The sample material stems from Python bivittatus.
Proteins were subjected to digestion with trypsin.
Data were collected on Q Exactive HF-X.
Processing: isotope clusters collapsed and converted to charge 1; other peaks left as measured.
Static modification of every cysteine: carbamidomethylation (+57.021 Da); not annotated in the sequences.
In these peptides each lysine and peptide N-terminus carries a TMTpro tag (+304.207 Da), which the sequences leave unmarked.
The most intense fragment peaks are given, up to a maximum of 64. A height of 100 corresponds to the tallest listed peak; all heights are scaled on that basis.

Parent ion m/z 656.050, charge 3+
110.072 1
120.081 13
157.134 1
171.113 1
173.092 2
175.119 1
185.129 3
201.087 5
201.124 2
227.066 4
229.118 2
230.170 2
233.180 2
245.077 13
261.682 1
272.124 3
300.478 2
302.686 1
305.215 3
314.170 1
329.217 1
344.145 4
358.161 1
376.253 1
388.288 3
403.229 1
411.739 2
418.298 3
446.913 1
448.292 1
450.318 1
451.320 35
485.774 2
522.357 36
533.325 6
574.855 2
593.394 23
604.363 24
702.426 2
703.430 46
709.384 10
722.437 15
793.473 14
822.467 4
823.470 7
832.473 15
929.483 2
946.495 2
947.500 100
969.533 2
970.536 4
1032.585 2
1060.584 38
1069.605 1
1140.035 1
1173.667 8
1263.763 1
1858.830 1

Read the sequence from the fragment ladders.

The 3+ precursor ion, m/z 656.050, has neutral mass 1965.128 Da.

The y ladder begins at 19.018 (water plus a proton) and is read from the C-terminus:
y1 451.320: +432.302 = K(+304.21)
y2 522.357: +71.037 = A
y3 593.394: +71.037 = A
y4 722.437: +129.043 = E
y5 793.473: +71.036 = A
From the last y ion up to MH+: 1172.66 = an unassigned stretch

b ladder from the N-terminus, baseline proton = 1.007:
b1 418.298: +417.291 = L/I with the terminal +304.21
b2 533.325: +115.027 = D
b3 604.363: +71.038 = A
b4 703.430: +99.067 = V
b5 832.473: +129.043 = E
b6 947.500: +115.027 = D
b7 1060.584: +113.084 = L/I
b8 1173.667: +113.083 = L/I

Calculated mass 1965.128 Da; matched peptide LDAVEDLLAEAAK. The ladders do not distinguish L from I.

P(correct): 0.99
Assignments: 947.500 = b6, 703.430 = b4, 1060.584 = b7, 522.357 = y2, 451.320 = y1, 604.363 = b3, 593.394 = y3, 722.437 = y4, 832.473 = b5, 793.473 = y5, 245.077 = ED internal, 1173.667 = b8, 533.325 = b2, 201.087 = AE internal, 344.145 = VED internal, 227.066 = ED-H2O internal, 305.215 = tag ion, 185.129 = LA internal, 418.298 = b1, 272.124 = AEA internal, 201.124 = VE-CO internal, 229.118 = VE internal, 1032.585 = a7, 173.092 = AE-CO internal, 929.483 = b6-H2O, 261.682 = y2^2+, 358.161 = EDL internal, 314.170 = LAE internal, 171.113 = AV internal, 157.134 = LA-CO internal